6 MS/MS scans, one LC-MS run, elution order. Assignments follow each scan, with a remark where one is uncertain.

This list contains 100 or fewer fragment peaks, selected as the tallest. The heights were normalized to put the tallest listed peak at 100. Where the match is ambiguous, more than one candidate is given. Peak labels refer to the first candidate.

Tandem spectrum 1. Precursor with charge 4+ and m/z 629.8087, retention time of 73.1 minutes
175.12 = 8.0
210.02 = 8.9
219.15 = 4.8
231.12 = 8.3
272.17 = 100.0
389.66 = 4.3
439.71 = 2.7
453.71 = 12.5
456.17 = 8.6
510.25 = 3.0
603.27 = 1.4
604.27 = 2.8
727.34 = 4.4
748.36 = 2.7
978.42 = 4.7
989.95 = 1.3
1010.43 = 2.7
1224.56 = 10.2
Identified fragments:
175.12: y1
272.17: y2
727.34: y6
453.71: b8++
510.25: b9++
456.17: int PEND
Putative IDs:
- KHTSDEAHIFVGVQTHPENDPR as its M+2 isotope, probability 0.60

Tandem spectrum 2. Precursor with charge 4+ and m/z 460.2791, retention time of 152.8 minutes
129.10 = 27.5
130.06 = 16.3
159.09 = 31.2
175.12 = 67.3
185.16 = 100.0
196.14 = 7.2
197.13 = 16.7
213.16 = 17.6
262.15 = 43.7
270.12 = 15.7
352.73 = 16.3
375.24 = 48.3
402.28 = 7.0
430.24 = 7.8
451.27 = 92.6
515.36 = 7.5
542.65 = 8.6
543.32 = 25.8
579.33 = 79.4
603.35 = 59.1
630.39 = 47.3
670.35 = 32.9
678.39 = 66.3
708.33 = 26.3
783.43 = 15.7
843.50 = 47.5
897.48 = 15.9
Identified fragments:
175.12: y1
402.28: y3
515.36: y4
630.39: y5
843.50: y8
542.65: y15+++
213.16: b2
670.35: b6
783.43: b7
185.16: a2
Putative IDs:
- VLADDRLVIGGVN(deam)LVKR, probability 0.98

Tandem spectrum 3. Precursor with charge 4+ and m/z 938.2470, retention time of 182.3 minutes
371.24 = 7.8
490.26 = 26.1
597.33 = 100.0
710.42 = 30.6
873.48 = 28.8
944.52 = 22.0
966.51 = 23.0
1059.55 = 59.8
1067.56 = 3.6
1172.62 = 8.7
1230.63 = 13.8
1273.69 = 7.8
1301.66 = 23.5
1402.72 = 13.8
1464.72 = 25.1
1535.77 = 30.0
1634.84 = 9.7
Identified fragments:
1172.62: y10
1230.63: y34+++
1634.84: b16-H2O
Putative IDs:
- GLRLVALDLAGHGYSEHRPLGAGYALADYAHDVLR as its M+3 isotope, probability 0.30
- GLRIVALDLAGHGYSEHRPLGAGYALADYAHDVLR as its M+3 isotope, probability 0.30
The I/L forms fit the peaks equally well.

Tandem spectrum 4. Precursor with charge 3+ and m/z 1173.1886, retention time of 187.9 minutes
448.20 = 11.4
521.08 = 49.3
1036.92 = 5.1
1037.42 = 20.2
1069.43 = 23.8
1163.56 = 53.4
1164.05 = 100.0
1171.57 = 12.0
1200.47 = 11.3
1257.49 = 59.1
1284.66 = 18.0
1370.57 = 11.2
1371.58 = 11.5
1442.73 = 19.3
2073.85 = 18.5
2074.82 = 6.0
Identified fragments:
448.20: y4
1069.43: y9
1200.47: y10
1257.49: y11
1370.57: y12
1036.92: y19++
1171.57: b11
1284.66: b12
1442.73: b14
1037.42: y19++ isotope
1371.58: y12 isotope
Putative IDs:
- AGMNKAEVEQLLGTPTEC(cam)SGALGMSSC(cam)TWGDEK as its M+3 isotope, probability 0.90

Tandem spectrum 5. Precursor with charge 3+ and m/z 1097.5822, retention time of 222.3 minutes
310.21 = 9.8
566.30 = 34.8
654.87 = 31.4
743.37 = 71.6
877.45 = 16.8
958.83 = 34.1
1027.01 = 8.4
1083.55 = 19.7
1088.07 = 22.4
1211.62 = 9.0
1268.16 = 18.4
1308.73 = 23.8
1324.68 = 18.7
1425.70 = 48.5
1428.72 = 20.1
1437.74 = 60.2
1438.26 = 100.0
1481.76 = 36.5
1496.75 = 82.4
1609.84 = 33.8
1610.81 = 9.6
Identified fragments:
743.37: y8
1308.73: y13
654.87: y13++
1027.01: y20++
1083.55: y21++
1211.62: y23++
1268.16: y24++
1324.68: y25++
1437.74: y27++
1428.72: y27-H2O++
310.21: b3-H2O
Putative IDs:
- LTISPELLQQLSDDQGELPQVLKPGNAGEAK as its M+2 isotope, probability 0.90

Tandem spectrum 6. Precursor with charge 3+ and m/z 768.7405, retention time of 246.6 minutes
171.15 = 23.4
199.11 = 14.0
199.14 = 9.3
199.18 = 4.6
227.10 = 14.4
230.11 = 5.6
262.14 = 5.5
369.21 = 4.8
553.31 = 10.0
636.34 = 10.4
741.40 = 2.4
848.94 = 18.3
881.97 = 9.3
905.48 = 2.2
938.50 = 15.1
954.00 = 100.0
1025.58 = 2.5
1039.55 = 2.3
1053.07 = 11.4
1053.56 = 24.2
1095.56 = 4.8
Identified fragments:
553.31: y9++
848.94: y14++
905.48: y15++
954.00: y16++
1095.56: y19++
199.11: int PE-CO
227.10: int PE
Putative IDs:
- LGPEPLTDLFDGERLFQLSR as its M+1 isotope, probability 0.90

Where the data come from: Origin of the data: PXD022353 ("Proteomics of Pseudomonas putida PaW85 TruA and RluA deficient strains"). Material from Pseudomonas putida KT2440 was analysed. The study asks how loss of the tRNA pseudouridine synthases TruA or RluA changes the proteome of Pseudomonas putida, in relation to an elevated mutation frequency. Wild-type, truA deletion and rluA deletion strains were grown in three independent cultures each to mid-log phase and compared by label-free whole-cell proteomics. Sample conditions: strain: PaW85 (KT2440 isogenic); material: whole cells; genotype: truA deletion; medium: M9 glucose + casamino acids; time: mid-log phase. The protein sample was treated with trypsin for digestion. MS used: LTQ Orbitrap XL.